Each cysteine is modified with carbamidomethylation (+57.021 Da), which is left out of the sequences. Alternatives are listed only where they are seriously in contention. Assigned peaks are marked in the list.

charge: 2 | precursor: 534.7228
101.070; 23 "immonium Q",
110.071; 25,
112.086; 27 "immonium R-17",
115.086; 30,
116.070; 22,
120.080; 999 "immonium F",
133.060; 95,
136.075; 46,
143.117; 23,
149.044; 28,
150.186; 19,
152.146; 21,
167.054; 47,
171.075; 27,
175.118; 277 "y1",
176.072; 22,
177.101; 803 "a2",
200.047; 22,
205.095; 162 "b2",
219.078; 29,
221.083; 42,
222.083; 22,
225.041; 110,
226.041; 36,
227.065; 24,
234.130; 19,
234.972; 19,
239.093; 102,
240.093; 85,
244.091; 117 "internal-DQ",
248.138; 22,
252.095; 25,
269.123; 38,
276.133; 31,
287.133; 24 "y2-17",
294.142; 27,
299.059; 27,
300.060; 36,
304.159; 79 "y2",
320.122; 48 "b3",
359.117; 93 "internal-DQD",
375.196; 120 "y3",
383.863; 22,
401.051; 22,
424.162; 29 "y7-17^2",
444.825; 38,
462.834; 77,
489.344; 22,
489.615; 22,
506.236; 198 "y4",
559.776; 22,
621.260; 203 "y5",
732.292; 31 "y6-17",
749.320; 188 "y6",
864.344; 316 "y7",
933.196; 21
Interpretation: GFDQDMAER (firm, 99%)
Modified residues: none | Calculated mass: 1067.4342 Da | Mass error: -3.0 ppm | Explained intensity: 73% | Backbone bonds with an ion: 7 of 8 | Order taken from the database: G1-F2

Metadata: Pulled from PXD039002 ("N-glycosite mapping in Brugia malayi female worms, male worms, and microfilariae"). Taxon: Brugia malayi. Sample details: material: whole worms; time: adult female; treatment: PNGase F deglycosylation in 18O water; extract: total tryptic peptides (no enrichment). Digested with trypsin. MS instrument: Q Exactive | fragmentation: HCD.